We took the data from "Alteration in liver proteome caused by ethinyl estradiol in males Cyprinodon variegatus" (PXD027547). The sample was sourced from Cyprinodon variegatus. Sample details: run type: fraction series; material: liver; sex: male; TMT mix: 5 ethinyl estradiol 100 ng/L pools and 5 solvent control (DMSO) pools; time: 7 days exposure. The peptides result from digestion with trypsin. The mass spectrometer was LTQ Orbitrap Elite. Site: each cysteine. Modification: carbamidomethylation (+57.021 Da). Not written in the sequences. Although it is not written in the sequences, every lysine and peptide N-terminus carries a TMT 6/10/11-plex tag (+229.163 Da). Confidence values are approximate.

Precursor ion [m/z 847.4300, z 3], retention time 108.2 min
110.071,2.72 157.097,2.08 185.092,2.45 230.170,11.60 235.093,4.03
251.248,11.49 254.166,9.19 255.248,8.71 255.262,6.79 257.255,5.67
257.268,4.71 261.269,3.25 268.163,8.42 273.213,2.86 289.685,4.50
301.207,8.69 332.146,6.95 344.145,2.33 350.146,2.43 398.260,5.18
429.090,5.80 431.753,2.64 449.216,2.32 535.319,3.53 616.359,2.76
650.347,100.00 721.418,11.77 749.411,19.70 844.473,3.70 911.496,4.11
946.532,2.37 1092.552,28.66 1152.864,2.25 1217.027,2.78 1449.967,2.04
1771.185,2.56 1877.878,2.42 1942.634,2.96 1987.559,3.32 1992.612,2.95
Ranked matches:
#1 APHDVIDDINSGKVECPSE 0.99
Molecular formula: C102[13C]8H176N26[15N]2O38S
Calculated mass: 2539.2630 Da
Share of listed intensity explained: 72%
From protein: Large ribosomal subunit protein uL11 (A0A3Q2EJW1)
Location: 147-165
Protein's organism: Cyprinodon variegatus
Order not fixed by the main ion series: I9-C16, S18-E19
Marked peaks: imm H = 110.07, internal PS-CO = 157.10, internal PS = 185.09, whole tag = 230.17, y2+ = 235.09, b3++ = 268.16, a1+ = 273.21, b1+ = 301.21, y3+ = 332.15, internal IDD = 344.15, internal PHD = 350.15, b2+ = 398.26, b6++ = 431.75, internal PHDV = 449.22, b3+ = 535.32, internal NSGK = 616.36, b4+ = 650.35, a5+ = 721.42, b5+ = 749.41, b8+ = 1092.55